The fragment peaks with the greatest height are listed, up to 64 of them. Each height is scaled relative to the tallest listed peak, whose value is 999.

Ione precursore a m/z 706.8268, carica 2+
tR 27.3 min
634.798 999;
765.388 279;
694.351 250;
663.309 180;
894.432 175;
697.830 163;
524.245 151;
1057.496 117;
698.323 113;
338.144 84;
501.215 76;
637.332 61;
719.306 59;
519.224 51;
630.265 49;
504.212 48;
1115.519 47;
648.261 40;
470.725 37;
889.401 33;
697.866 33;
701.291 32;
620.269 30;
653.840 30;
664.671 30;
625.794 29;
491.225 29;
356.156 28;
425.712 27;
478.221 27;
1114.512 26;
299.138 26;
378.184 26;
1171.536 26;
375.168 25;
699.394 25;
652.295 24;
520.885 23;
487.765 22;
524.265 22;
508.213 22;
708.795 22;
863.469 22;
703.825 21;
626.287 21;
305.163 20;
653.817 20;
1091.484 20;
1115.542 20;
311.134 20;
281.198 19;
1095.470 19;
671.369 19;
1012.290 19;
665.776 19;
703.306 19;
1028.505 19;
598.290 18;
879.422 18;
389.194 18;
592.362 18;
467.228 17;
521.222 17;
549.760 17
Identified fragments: y7 = 894.432 | y8 +Y = 1057.496 | y9 +G = 1114.512 | y10 +G = 1171.536 | y11^2 +P = 634.798 | b4 = 299.138 | b5 +G = 356.156 | b6 +Y = 519.224 | y11-H2O^2 = 625.794 | y11-NH3^2 = 626.287 | b5-H2O = 338.144 | b6-H2O = 501.215 | a6 = 491.225 | p-H2O^2 = 697.830 | PGGY internal = 375.168
Possible sequences:
1. GSPGGYSHDSRHR (prob. 0.90)
PTMs: none | Molecular formula: C57H85N23O20 | Calculated mass: 1411.6341 Da | Share of listed intensity explained: 47% | Bond coverage: 5 of 12 | Source protein: Voltage-dependent L-type calcium channel subunit beta-4 (CACNB4, A0AAA9SCF4) | Observed mass: 1411.639 Da | Stretches of unproven order: G1-S2, S7-R13

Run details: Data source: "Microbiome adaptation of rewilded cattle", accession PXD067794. Sample organism: Bos taurus. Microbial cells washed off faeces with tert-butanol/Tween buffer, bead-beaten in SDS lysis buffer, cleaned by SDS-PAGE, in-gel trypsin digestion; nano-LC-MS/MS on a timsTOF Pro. Proteins were digested with trypsin. Data were collected on timsTOF Pro.